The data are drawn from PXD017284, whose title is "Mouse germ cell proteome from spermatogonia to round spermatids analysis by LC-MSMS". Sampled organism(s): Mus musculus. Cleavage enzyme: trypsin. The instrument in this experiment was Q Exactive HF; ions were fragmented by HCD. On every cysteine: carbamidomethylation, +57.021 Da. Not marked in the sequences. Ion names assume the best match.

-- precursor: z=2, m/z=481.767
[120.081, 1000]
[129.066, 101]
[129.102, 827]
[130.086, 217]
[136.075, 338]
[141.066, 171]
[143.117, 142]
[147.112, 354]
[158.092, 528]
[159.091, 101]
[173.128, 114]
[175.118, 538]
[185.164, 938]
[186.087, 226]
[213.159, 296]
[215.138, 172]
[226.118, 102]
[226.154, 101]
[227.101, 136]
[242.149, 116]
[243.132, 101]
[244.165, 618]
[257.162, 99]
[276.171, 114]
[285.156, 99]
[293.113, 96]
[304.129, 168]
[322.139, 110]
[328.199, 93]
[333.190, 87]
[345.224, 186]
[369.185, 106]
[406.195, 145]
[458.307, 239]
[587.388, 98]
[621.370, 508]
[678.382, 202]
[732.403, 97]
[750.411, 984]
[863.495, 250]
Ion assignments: {"y1 +K": 147.11, "y2 +P": 244.17, "y6": 678.38, "b2 +NA": 186.09, "b3 +V": 285.16, "y1-18": 129.10, "y1-17": 130.09, "y2-18": 226.15, "a2": 158.09, "a3": 257.16, "int(SSF-18)": 304.13, "int(SSF)": 322.14, "immonium F": 120.08}
Proposed peptide: NAVSSFLPK
How sure: almost certain
Runners-up: none in contention
Mods: none; Theoretical neutral mass: 961.5233 Da; Matched intensity: 42%; Cleavages seen: 4 of 8; Stretches of unproven order: N1-A2, S4-L7
Likely also present: VLEYLAVR, charge 2, m/z 481.78; its peaks: y1 175.12, b2 213.16, y3 345.22, y4 458.31, y5 621.37, y6 750.41, y7 863.50